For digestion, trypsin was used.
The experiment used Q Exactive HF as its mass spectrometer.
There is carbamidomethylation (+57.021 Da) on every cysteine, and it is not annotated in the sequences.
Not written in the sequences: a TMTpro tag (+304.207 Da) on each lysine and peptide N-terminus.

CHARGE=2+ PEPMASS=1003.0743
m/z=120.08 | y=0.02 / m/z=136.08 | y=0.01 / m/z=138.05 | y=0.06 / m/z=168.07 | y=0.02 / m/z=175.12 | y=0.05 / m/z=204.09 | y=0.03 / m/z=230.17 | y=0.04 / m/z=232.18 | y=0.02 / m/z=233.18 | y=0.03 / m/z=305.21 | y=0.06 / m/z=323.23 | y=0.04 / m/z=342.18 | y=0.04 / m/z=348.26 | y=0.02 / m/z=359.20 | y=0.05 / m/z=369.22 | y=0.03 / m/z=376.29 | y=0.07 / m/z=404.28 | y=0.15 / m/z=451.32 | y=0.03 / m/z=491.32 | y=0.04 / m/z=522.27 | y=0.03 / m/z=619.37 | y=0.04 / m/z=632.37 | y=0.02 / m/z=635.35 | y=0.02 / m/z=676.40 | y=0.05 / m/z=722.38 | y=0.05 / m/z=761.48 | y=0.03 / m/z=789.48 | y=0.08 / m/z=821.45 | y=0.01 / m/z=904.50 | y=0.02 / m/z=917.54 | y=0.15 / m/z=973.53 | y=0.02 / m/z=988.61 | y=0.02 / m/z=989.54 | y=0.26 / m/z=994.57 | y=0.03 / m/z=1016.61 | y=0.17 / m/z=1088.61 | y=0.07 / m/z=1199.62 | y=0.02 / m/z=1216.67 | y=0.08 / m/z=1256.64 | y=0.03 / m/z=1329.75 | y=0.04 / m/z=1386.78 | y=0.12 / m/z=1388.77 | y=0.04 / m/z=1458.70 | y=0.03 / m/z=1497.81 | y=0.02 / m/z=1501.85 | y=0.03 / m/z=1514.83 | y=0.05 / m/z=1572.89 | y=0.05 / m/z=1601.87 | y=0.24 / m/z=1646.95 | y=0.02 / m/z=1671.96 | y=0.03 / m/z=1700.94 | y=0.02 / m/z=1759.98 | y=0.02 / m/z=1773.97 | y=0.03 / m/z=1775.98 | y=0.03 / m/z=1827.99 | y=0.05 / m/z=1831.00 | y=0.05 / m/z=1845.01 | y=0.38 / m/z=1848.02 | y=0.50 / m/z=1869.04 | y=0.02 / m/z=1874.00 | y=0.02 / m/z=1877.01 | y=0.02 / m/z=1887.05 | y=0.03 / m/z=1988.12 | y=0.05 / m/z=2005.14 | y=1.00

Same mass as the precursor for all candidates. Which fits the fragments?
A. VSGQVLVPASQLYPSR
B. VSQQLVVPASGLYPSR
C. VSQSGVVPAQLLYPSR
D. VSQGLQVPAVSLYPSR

VSQGLQVPAVSLYPSR, choice D. Compare the matched b and y ions: 12 for A, 12 for B, 12 for C and 21 for D.

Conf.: firm
Peak annotations:
  175.12 y1
  359.20 y3
  522.27 y4
  635.35 y5
  722.38 y6
  821.45 y7
  989.54 y9
  1088.61 y10
  1216.67 y11
  1329.75 y12
  1386.78 y13
  1514.83 y14
  1601.87 y15
  404.28 b1
  491.32 b2
  619.37 b3
  676.40 b4
  789.48 b5
  917.54 b6
  1016.61 b7
  1646.95 b13
  342.18 y3-NH3
  1497.81 y14-NH3
  376.29 a1
  761.48 a5
  988.61 a7
  994.57 parent-NH3++
  2005.14 parent
  136.08 immonium Y
  305.21 cleaved tag